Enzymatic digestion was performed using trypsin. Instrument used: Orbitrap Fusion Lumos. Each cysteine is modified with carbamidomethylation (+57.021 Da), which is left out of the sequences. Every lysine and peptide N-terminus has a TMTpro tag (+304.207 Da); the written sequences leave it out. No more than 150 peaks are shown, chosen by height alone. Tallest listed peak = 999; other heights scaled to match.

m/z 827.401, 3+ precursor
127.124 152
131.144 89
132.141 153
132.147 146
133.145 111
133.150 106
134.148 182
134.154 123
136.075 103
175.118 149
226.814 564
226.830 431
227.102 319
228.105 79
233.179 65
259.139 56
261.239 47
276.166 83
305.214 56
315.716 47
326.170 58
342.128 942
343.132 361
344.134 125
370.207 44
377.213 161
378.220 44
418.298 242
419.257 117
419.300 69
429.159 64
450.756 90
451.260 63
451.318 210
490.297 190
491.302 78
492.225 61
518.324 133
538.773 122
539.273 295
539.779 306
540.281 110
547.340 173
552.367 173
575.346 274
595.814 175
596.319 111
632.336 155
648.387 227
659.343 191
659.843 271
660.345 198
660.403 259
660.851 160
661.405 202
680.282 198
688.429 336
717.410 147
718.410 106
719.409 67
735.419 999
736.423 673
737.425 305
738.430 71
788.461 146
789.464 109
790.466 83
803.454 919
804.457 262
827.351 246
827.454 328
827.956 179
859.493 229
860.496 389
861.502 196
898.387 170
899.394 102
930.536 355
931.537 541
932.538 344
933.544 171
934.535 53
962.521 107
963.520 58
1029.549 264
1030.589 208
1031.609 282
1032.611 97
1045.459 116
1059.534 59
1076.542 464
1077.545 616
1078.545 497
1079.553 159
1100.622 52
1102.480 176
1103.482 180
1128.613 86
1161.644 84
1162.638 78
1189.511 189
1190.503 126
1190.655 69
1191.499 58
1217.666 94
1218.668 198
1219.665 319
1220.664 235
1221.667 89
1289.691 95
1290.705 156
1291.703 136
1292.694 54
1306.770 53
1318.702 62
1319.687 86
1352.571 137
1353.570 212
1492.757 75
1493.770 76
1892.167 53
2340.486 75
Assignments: 342.128 internal DPE, 803.454 b5, 343.132 internal DPE iso1, 688.429 b4, 575.346 b3, 1029.549 b7, 804.457 b5 iso1, 1353.570 y12 iso1, 680.282 y6, 1189.511 y11, 134.148 reporter, 1103.482 y10 iso1, 1102.480 y10, 898.387 y8, 132.141 reporter, 127.124 reporter, 175.118 y1, 132.147 reporter, 1352.571 y12, 518.324 b2, 344.134 internal DPE iso2, 134.154 reporter, 419.257 b1, 1045.459 y9, 133.145 reporter, 133.150 reporter, 136.075 Y immonium, 899.394 y8 iso1, 131.144 reporter, 1128.613 b8, 492.225 y4, 326.170 internal IDP, 305.214 tag ion, 1100.622 a8
Rank 1: NVGIDPEVYSGFAFGMGMER
P(correct): 99%
Competing matches: none close
Mods: only the fixed ones | Chemical formula: C104[13C]7H167N25[15N]2O33S2 | Explained intensity: 29% | Cleavages seen: 14 of 19 | Order taken from the database: P6-E7, A13-F14, G15-M16, G17-E19